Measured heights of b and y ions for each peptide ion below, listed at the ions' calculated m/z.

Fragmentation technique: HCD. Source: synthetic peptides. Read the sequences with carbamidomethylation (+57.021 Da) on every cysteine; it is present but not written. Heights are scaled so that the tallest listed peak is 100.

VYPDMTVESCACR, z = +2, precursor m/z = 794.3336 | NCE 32
175.119 9 y1
263.139 12 b2
335.150 7 y2
406.187 6 y3
566.217 14 y4
653.249 59 y5
663.268 56 y11 2+
744.799 10 y12 2+
782.292 100 y6
881.360 75 y7
982.408 76 y8
1113.449 55 y9
1228.475 50 y10
1325.528 100 y11

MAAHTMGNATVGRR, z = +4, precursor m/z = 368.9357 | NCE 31
130.085 2 y3 3+
166.114 1 y2 2+
175.119 28 y1
194.624 1 y3 2+
244.159 2 y4 2+
294.682 5 y5 2+
330.201 6 y6 2+
387.222 6 y7 2+
388.242 8 y3
400.540 39 y11 3+
411.181 1 b4
415.733 53 y8 2+
424.219 7 y12 3+
447.898 7 y13 3+
481.253 55 y9 2+
487.310 5 y4
531.777 100 y10 2+
600.307 10 y11 2+
635.825 2 y12 2+

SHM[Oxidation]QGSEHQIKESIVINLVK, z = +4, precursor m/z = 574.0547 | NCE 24
147.113 57 y1
225.098 58 b2
246.181 12 y2
343.234 20 y6 2+
455.677 9 b8 2+
470.214 11 b12 3+
473.308 35 y4
499.225 13 b13 3+
507.643 11 y13 3+
536.919 40 b14 3+
569.942 22 b15 3+
571.861 13 y10 2+
576.249 35 b10 2+
586.392 99 y5
607.637 10 b16 3+
640.296 24 b11 2+
645.651 33 b17 3+
683.346 28 b18 3+
685.461 100 y6
690.373 84 y18 3+
692.432 19 y12 2+
704.817 25 b12 2+
760.962 16 y13 2+
798.545 18 y7
804.875 31 b14 2+
825.483 11 y14 2+
854.410 17 b15 2+
885.577 13 y8
1024.515 14 b18 2+

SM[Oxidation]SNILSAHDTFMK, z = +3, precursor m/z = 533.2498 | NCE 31
147.113 53 y1
235.075 36 b2
278.153 12 y2
389.681 26 y6 2+
425.200 14 y7 2+
468.716 34 y8 2+
525.258 49 y9 2+
526.269 15 y4
581.800 26 y10 2+
638.821 12 y11 2+
641.296 23 y5
660.798 6 b12 2+
682.337 100 y12 2+
778.355 31 y6
849.392 27 y7
936.424 76 y8
1049.508 48 y9
1162.593 10 y10

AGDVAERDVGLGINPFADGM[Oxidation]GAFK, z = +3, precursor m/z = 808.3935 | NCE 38
129.066 8 b2
147.113 20 y1
183.113 5 y3 2+
244.093 38 b3
294.181 27 y2
343.161 7 b4
365.218 9 y3
414.198 3 b5
422.240 21 y4
485.733 3 b10 2+
528.745 12 y10 2+
543.241 5 b6
626.297 26 y6
727.361 7 y14 2+
741.324 22 y7
812.361 36 y8
814.369 27 b8
899.442 5 b18 2+
913.437 14 b9
959.429 18 y9
970.459 43 b10
1056.482 29 y10
1083.543 18 b11
1140.564 100 b12
1170.525 5 y11
1253.648 12 b13
1367.691 19 b14

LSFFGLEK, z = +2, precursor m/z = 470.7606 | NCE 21
147.113 3 y1
201.123 52 b2
276.155 3 y2
348.192 3 b3
370.703 16 y6 2+
389.239 1 y3
414.219 2 y7 2+
446.261 16 y4
495.260 1 b4
552.282 1 b5
593.329 28 y5
665.366 1 b6
740.398 100 y6
794.408 1 b7
827.430 75 y7

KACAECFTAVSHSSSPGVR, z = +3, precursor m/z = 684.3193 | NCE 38
175.119 55 y1
413.712 14 y8 2+
428.262 23 y4
515.294 17 y5
602.326 42 y6
689.358 100 y7
720.280 19 b6
826.417 47 y8
913.449 69 y9
968.396 16 b8
1012.517 20 y10
1039.434 15 b9
1083.554 47 y11
1184.602 28 y12

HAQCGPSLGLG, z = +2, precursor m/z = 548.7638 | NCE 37
189.123 45 y2
209.103 21 b2
246.145 8 y3
277.611 13 b5 2+
326.137 3 b6 2+
337.162 16 b3
369.653 15 b7 2+
454.706 5 b9 2+
497.193 28 b4
554.214 78 b5
651.267 4 b6
738.299 69 b7
851.383 12 b8
908.404 100 b9

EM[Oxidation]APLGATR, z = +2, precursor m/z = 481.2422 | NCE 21
175.119 4 y1
276.167 20 y2
277.085 17 b2
307.685 68 y6 2+
343.203 22 y7 2+
347.204 8 y3
348.122 14 b3
404.225 52 y4
416.721 5 y8 2+
517.309 11 y5
558.259 1 b5
614.362 100 y6
685.399 50 y7